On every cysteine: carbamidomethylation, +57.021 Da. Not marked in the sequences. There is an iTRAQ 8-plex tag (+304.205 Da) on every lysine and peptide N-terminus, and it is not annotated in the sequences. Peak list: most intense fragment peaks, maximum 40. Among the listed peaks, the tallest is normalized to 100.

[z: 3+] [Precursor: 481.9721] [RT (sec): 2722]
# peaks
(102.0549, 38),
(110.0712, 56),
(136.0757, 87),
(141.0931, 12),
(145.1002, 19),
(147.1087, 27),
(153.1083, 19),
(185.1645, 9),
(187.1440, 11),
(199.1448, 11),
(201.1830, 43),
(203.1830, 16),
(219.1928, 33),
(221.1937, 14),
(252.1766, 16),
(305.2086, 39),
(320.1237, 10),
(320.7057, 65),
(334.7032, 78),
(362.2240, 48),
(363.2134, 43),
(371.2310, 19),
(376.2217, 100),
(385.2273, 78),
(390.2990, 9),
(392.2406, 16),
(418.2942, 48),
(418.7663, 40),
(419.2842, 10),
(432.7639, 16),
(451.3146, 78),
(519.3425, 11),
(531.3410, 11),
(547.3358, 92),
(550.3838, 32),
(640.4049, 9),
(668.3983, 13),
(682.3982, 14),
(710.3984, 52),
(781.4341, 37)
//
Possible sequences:
1) LEYALVK, probability 99%
Calculated mass: 1442.8958 Da | Mass error: -0.9 ppm | Matched intensity: 39% | Bond coverage: 6 of 6 | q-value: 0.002 | Measured neutral mass: 1442.894 Da
Peak assignments:
102.0549 → immonium E
136.0757 → immonium Y
305.2086 → whole tag
390.2990 → a1+
418.2942 → b1+
451.3146 → y1+
519.3425 → a2+
547.3358 → b2+
550.3838 → y2+
682.3982 → a3+
710.3984 → b3+
781.4341 → b4+

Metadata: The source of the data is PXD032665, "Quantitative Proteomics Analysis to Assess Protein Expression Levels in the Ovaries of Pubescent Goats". Organism of origin: Capra hircus. Experimental condition: strain: Anhui white goat; material: ovary; itraq mix: prepubertal and pubertal ovaries. The proteins underwent trypsin digestion. The instrument used was Q Exactive HF.